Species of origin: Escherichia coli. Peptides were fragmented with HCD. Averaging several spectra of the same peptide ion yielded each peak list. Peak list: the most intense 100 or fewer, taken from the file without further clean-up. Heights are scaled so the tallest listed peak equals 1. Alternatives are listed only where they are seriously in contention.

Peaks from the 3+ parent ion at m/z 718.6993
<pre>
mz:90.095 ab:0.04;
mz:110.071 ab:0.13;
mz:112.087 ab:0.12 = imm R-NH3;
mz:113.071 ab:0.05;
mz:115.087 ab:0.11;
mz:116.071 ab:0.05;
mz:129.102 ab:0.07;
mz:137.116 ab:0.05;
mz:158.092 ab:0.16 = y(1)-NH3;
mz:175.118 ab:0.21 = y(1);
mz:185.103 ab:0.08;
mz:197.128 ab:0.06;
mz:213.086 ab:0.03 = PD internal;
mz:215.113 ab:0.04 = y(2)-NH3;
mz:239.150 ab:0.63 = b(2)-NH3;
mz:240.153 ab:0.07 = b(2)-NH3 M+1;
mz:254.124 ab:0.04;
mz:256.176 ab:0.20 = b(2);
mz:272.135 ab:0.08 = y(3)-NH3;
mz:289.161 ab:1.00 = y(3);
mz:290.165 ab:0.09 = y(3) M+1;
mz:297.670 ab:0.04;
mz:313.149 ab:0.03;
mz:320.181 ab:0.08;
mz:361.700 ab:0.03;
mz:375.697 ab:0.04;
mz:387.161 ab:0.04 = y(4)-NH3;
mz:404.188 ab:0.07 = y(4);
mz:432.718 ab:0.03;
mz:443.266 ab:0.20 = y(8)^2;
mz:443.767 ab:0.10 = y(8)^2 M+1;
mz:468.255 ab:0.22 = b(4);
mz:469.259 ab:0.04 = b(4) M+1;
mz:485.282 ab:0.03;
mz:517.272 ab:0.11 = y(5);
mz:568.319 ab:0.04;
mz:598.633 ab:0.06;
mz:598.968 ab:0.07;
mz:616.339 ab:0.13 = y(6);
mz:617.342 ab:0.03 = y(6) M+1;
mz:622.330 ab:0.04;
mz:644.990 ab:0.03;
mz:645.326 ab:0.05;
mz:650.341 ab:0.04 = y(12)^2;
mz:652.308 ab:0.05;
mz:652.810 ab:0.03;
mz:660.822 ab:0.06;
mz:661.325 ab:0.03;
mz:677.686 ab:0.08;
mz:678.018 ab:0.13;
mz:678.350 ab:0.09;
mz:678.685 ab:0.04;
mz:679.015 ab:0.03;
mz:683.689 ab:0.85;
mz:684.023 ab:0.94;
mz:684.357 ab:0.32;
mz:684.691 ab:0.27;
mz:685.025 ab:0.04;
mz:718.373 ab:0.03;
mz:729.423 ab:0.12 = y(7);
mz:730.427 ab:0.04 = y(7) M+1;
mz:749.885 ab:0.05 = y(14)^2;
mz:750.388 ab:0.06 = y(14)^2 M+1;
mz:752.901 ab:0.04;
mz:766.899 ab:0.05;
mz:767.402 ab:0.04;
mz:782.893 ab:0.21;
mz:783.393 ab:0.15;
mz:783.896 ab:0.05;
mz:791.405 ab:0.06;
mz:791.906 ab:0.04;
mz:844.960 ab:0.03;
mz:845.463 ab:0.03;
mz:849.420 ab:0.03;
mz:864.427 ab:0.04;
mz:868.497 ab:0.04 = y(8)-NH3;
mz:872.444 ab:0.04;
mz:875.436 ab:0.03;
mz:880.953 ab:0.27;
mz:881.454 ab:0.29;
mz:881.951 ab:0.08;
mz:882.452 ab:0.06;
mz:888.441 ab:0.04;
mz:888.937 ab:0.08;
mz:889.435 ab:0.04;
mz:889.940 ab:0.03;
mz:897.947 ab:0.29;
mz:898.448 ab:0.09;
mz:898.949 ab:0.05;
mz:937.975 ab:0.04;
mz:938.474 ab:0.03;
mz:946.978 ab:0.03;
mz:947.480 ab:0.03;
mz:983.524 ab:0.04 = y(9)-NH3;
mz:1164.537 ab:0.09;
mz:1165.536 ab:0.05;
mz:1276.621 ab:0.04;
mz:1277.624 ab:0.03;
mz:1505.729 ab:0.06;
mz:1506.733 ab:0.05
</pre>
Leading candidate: VRPDM[+57.0215]AQNNADRLVIDGGR (0.98)
Calculated monoisotopic mass: 2153.0760 Da
Matched intensity: 37%
Backbone bonds with an ion: 11 of 18
Source protein: Antigen 43 (flu, P39180)
Protein positions: 615-633
Taxon: Escherichia coli
Order taken from the database: V1-R2, P3-D4, A6-Q7, N8-D11